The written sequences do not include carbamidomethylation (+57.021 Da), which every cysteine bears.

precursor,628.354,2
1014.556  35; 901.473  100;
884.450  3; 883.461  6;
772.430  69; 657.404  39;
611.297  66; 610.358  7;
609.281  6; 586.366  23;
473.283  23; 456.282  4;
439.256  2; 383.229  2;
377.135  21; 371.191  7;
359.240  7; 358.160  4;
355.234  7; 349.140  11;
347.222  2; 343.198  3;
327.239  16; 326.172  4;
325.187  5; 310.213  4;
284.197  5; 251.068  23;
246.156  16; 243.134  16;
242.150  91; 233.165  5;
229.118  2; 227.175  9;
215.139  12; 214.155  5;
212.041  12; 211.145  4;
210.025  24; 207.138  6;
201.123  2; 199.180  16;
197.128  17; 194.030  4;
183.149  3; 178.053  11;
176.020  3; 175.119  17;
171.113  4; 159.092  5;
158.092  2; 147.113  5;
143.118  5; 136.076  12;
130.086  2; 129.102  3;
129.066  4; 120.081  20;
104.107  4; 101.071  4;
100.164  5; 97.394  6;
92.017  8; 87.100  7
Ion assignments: y8 (901.473); b3 (242.150); y7 (772.430); y6 (657.404); y9 (1014.556); y5 (586.366); y4 (473.283); y1 (175.119); internal LE (243.134); y2 (246.156); a4 (327.239); internal LL-CO (199.180); internal LE-CO (215.139); internal LL (227.175); y3 (359.240); b4 (355.234); y8-H2O (883.461); internal GL-CO (143.118); internal GLL (284.197); a3 (214.155); b2 (129.066); internal LED (358.160); internal GL (171.113); a2 (101.071); y8-NH3 (884.450); y1-NH3 (158.092)
ID: AGLLEDALNLAR
Posterior probability: 99%
Other possibilities: -
Formula: C54H94N16O18
Monoisotopic mass: 1254.6932 Da
Intensity explained: 62%
Precursor neutral mass: 1254.693 Da
Order not fixed by the main ion series: A1-G2

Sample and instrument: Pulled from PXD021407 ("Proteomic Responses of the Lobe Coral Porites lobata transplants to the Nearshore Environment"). Species sampled: Porites lobata. The sample: material: coral fragment; extract: host S9 post-mitochondrial protein fraction, tryptic digest. The peptides come from proteins digested with trypsin. MS2 spectra: HCD, acquired on Q Exactive.